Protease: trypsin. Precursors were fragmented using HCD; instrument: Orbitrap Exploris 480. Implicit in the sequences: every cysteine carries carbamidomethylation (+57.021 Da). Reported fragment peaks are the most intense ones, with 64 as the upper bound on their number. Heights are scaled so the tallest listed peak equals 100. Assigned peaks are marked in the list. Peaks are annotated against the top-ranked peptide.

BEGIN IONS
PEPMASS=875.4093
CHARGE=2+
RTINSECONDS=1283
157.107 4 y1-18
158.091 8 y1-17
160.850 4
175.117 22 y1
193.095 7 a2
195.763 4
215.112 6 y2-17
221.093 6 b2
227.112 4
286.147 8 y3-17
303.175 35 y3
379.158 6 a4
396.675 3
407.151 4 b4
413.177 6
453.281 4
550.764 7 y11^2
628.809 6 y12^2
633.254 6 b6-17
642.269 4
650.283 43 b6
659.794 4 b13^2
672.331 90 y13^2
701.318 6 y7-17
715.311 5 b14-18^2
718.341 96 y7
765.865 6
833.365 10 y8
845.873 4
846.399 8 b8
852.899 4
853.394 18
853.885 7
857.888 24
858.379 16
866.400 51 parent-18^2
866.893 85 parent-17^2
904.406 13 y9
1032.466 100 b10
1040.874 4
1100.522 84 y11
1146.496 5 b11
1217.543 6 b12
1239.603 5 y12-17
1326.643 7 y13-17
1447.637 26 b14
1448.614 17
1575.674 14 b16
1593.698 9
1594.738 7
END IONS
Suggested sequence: GYGESRPVADNATEAGR
How sure: near certain, 99%
Alternative assignments: none in contention
Mods: none | Chemical formula: C71H112N24O28 | Precursor error: -2.1 ppm | Intensity explained: 84% | Neutral mass: 1748.804 Da